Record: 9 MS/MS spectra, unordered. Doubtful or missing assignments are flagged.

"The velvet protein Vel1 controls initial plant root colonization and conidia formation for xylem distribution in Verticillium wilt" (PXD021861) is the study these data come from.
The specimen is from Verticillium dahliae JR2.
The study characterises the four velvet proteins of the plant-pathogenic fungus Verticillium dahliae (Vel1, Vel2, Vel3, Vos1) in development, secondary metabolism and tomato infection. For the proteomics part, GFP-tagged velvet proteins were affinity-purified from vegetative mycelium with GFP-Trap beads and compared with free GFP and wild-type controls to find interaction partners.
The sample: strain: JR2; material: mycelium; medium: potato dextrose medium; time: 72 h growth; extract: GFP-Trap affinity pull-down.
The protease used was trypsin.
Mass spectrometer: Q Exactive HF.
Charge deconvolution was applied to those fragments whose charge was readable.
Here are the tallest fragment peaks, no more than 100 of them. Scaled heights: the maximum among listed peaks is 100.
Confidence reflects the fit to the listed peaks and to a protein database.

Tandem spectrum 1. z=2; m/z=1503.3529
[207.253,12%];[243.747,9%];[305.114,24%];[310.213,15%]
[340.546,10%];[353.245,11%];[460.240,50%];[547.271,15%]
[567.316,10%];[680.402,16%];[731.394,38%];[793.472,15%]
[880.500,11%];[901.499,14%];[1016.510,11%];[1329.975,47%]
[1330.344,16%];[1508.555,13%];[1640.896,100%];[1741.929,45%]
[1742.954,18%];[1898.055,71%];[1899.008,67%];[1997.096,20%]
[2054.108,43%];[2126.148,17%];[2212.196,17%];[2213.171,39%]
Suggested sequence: ADAPLVLLSAGVGVTPLTSILDAVLASPESK selected as M+1 - strong
Peak labels:
310.213  int(PLV)
460.240  y4
547.271  y5
567.316  b6
680.402  b7
731.394  y7
793.472  b8
880.500  b9
901.499  y9
1016.510  y10
1640.896  y16
1741.929  y17
1898.055  y19
1997.096  y20
2054.108  y21
2212.196  y23

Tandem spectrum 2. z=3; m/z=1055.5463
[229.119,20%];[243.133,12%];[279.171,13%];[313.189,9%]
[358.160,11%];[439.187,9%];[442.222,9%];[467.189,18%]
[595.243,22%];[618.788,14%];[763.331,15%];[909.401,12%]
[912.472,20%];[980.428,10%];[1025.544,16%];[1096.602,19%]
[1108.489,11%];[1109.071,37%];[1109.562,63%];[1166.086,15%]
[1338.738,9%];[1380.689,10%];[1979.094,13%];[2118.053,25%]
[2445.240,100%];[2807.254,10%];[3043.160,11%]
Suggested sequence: DDVHQSVQAQQLALALRDEVIDLEAAGIF - strong
Peak labels:
229.119  int(EV)
243.133  int(LE)
279.171  y2
313.189  int(QLA)
358.160  int(DLE)
467.189  b4
595.243  b5
618.788  b11 2+
763.331  b7-H2O
909.401  b8
980.428  b9
1108.489  b10
1109.071  b20 2+
2118.053  b19
2445.240  b22

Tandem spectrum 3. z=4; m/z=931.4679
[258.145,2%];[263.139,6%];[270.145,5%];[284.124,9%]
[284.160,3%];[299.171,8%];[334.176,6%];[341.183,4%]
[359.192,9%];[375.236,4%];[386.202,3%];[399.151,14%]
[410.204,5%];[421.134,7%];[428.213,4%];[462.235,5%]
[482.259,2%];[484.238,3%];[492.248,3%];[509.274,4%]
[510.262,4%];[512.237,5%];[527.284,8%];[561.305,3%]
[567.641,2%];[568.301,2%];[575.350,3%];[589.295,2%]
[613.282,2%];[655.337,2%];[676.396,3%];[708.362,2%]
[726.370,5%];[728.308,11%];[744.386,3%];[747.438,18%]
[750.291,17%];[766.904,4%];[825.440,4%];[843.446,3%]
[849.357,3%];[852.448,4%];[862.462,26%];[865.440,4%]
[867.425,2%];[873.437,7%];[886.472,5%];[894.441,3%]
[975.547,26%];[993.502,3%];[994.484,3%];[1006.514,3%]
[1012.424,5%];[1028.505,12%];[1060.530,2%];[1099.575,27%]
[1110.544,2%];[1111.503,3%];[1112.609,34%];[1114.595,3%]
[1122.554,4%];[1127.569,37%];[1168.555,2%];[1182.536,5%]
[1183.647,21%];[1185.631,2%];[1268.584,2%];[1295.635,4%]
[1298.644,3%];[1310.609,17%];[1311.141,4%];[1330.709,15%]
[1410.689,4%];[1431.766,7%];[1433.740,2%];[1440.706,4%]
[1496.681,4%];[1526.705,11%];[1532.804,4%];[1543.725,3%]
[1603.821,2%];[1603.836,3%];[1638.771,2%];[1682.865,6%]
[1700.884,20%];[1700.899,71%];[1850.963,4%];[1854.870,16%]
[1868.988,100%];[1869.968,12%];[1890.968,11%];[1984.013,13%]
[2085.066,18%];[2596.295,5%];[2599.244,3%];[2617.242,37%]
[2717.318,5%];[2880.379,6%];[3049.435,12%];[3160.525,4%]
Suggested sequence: unknown

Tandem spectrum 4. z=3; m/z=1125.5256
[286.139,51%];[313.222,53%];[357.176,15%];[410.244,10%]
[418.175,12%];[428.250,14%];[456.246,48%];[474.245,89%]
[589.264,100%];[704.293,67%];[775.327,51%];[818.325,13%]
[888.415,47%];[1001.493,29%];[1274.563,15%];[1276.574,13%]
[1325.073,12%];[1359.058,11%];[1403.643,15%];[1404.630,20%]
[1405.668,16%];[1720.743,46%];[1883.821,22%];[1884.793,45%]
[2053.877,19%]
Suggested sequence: AVGIDLGTTFSC[Carbamidomethyl]VAVYSNDKC[Carbamidomethyl]DIIAN[Deamidated]DQGNR - strong
Peak labels:
286.139  int(GID)
418.175  int(SC[Carbamidomethyl]VA)
428.250  a5
456.246  b5
474.245  y4
589.264  y5
704.293  y6
775.327  y7
888.415  y8
1001.493  y9
1276.574  y11
1403.643  y25 2+
1404.630  y12
1720.743  y15
1883.821  y16

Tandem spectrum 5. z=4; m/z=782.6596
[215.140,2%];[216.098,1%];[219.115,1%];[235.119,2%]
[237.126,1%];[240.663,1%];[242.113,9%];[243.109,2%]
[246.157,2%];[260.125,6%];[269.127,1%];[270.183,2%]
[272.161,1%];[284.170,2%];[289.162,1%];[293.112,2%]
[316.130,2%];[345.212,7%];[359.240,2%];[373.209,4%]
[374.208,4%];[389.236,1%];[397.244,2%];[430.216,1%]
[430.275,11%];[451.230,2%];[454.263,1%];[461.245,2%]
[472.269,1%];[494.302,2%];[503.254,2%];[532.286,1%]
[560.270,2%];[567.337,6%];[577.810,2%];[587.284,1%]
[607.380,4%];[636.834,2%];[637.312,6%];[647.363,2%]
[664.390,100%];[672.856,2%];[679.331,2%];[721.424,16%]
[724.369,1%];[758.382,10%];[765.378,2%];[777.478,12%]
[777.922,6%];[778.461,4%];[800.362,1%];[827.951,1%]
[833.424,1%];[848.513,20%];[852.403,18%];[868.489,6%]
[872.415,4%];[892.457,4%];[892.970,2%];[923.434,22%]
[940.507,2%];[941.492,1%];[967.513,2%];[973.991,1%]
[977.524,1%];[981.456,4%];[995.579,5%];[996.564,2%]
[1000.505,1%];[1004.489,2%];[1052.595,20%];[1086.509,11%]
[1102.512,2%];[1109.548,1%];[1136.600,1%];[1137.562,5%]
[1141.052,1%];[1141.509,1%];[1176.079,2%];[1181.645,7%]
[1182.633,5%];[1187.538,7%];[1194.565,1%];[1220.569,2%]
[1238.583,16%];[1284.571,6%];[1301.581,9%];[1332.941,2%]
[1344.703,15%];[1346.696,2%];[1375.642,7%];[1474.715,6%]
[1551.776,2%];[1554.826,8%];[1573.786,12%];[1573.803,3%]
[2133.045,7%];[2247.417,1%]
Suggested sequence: TTGIVLDSGDGVTHVVPIYEGFALPHAIAR + a sodium ion in place of a proton (+21.982 Da) (site open) - strong
Peak labels:
235.119  int(PH)
242.113  b3-H2O
246.157  y2
260.125  b3
270.183  int(GIV)
272.161  int(TGI)
284.170  y5 2+
293.112  int(YE)
345.212  a4
359.240  y3
373.209  b4
374.208  int(PIY)
389.236  y7 2+
430.275  y4
454.263  b5-H2O
472.269  b5
560.270  int(PIYEG)
567.337  y5
647.363  y6-NH3
664.390  y6
672.856  y12 2+
679.331  b14-H2O 2+
777.478  y7
777.922  y14 2+
848.513  y8
868.489  y16-NH3 2+
892.457  b18 2+
973.991  b19 2+
981.456  b10
995.579  y9
1052.595  y10
1109.548  a12
1137.562  b12
1176.079  b23 2+
1181.645  y11
1220.569  b13-H2O
1238.583  b13
1344.703  y12
1375.642  b14
1474.715  b15
1554.826  y14
1573.786  b16
2133.045  b21

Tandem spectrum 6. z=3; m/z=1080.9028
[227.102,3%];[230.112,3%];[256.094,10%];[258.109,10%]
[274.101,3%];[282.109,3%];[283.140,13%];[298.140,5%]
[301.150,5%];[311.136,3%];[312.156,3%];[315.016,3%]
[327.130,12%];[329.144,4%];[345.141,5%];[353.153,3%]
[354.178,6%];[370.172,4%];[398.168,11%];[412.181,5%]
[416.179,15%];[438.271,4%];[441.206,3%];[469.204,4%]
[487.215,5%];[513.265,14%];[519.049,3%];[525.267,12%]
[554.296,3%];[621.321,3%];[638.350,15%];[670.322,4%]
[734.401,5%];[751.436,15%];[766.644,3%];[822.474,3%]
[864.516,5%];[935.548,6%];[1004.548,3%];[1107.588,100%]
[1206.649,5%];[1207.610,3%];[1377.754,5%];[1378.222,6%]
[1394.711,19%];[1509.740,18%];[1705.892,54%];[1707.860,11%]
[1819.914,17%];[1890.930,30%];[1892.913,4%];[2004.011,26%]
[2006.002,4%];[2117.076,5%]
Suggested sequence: AAADSAPEANLLIIANPVN[Deamidated]STVPIC[Carbamidomethyl]AEVYKK - strong
Peak labels:
227.102  int(PE)
256.094  int(ADS-H2O)
258.109  int(AAD)
274.101  int(ADS)
283.140  int(ANP)
298.140  int(APE)
301.150  a4
311.136  b4-H2O
312.156  int(PVN[Deamidated])
329.144  b4
345.141  int(AADS)
398.168  b5-H2O
412.181  int(PEAN)
416.179  b5
438.271  y3
469.204  b6-H2O
487.215  b6
525.267  int(PEANL)
554.296  y9 2+
638.350  int(PEANLL)
670.322  int(PIC[Carbamidomethyl]AEV)
1107.588  y9
1206.649  y10
1377.754  y25 2+
1394.711  y12
1509.740  y13
1705.892  y15
1819.914  y16
1890.930  y17
2004.011  y18
2117.076  b22-NH3

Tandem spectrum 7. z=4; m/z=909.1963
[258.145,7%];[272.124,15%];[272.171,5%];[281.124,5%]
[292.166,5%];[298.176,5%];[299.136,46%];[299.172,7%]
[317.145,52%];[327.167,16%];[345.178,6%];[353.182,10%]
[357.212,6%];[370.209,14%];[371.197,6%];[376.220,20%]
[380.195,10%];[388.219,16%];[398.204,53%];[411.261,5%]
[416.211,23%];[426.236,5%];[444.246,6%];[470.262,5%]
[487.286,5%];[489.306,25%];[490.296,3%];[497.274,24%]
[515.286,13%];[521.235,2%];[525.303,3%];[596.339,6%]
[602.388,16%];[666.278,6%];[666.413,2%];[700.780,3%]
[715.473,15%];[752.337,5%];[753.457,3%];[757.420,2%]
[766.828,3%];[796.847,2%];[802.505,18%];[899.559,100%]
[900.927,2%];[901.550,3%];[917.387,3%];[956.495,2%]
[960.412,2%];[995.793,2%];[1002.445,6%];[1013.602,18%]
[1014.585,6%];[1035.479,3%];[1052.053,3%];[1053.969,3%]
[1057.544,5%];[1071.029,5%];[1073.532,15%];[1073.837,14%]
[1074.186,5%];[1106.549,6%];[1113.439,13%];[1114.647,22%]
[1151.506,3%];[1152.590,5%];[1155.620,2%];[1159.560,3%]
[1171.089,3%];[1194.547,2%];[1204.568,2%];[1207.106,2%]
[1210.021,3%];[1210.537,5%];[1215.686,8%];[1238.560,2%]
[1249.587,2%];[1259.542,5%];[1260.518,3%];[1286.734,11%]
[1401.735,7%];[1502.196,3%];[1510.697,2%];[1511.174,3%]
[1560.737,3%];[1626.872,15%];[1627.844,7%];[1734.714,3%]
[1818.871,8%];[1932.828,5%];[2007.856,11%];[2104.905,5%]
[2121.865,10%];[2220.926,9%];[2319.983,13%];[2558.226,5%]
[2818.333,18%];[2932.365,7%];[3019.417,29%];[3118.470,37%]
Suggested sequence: ASGTVVVSDSGDFASIGQYKPQDATTNPSLILAASK with a calcium ion in place of two protons (+37.947 Da) (unlocalised) - strong
Peak labels:
258.145  int(GTV)
292.166  int(YK)
298.176  int(PSL)
299.136  b4-H2O
299.172  int(IGQ)
317.145  b4
345.178  int(SGTV)
357.212  int(GTVV)
376.220  y4
388.219  a5
398.204  b5-H2O
411.261  int(PSLI)
416.211  b5
487.286  a6
489.306  y5
497.274  b6-H2O
515.286  b6
596.339  b7-H2O
602.388  y6
715.473  y7
802.505  y8
899.559  y9
1013.602  y10
1052.053  y20 2+
1073.532  y31 3+
1106.549  y32 3+
1113.439  b12
1114.647  y11
1215.686  y12
1260.518  b13
1286.734  y13
1502.196  y29-NH3 2+
1510.697  y29 2+
1626.872  y16
2818.333  y27

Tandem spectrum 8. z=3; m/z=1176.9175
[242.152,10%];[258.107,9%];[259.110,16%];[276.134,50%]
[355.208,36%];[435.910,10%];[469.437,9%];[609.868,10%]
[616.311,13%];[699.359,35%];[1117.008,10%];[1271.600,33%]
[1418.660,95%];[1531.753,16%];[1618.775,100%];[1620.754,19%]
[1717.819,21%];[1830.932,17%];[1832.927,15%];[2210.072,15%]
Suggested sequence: FQSSAIGALQESVESYLVSLFEDTNLC[Carbamidomethyl]AIHAK selected as M+1 - strong
Peak labels:
258.107  int(QE)
259.110  b2-NH3
276.134  b2
355.208  y3
616.311  b6-H2O
699.359  y6
1271.600  y11
1418.660  y12
1531.753  y13
1618.775  y14
1830.932  y16
2210.072  y19

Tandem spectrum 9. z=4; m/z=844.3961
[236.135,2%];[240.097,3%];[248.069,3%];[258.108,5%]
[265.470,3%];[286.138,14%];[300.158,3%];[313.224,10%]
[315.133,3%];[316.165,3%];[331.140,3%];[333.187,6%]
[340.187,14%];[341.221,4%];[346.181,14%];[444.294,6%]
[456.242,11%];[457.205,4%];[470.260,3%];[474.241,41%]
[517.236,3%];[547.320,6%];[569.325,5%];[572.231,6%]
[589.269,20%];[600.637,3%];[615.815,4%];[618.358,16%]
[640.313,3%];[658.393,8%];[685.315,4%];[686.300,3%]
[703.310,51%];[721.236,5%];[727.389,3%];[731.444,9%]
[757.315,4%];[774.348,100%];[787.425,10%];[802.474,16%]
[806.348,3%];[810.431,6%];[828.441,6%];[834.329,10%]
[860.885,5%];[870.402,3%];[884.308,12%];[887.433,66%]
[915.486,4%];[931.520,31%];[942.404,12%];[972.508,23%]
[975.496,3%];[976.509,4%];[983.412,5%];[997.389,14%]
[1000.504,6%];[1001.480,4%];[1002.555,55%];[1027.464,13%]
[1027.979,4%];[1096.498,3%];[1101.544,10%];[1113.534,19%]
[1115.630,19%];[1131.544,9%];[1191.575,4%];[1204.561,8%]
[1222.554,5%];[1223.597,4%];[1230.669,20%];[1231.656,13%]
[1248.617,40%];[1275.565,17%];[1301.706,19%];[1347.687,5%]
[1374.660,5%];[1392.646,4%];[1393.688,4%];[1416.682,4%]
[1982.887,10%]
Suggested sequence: AVGIDLGTTFSC[Carbamidomethyl]VAVYSN[Deamidated]DKC[Carbamidomethyl]DIIANDQGNR - strong
Peak labels:
248.069  int(SC[Carbamidomethyl])
286.138  y5-H2O 2+
313.224  a4
331.140  int(C[Carbamidomethyl]VA)
341.221  b4
346.181  y3
456.242  b5
474.241  y4
569.325  b6
572.231  y5-NH3
589.269  y5
685.315  y18 3+
703.310  y6
727.389  b8
757.315  y7-NH3
774.348  y7
810.431  b9-H2O
828.441  b9
860.885  y15 2+
870.402  y8-NH3
887.433  y8
942.404  y16 2+
975.496  b10
1000.504  y9
1027.464  y18 2+
1204.561  b12-H2O
1222.554  b12
1275.565  y11
1374.660  b14-H2O
1982.887  y17